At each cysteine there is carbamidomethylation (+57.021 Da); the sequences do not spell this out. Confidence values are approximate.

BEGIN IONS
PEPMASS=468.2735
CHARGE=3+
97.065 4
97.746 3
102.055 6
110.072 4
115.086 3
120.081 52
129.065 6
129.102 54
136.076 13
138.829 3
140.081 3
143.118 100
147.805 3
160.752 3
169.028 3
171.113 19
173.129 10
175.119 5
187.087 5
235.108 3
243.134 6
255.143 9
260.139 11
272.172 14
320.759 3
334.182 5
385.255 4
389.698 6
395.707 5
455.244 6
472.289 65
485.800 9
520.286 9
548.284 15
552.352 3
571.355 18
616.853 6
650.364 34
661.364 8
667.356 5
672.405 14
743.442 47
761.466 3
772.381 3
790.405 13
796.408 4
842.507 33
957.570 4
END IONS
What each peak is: y1 +R at 175.119; y2 +P at 272.172; y3 +L at 385.255; y2-NH3 at 255.143; immonium Y at 136.076
ID: QTAIYGLATVLPR
How sure: probable
Other possibilities: none close
PTMs: none
Monoisotopic mass: 1401.7980 Da
Matched intensity: 7%
Stretches of unproven order: Q1-V10

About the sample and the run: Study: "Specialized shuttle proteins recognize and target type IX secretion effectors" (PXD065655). Sample species: Flavobacterium johnsoniae. Sample details: strain: CJ1827 (streptomycin-resistant derivative of ATCC 17061); material: cell lysate; medium: Casitone Yeast Extract (CYE); extract: anti-GFP co-immunoprecipitation after DSSO cross-linking. The sample was digested using trypsin. Data acquired on Q Exactive Plus. Fragment m/z values are singly charged equivalents where a charge could be assigned, and as recorded otherwise.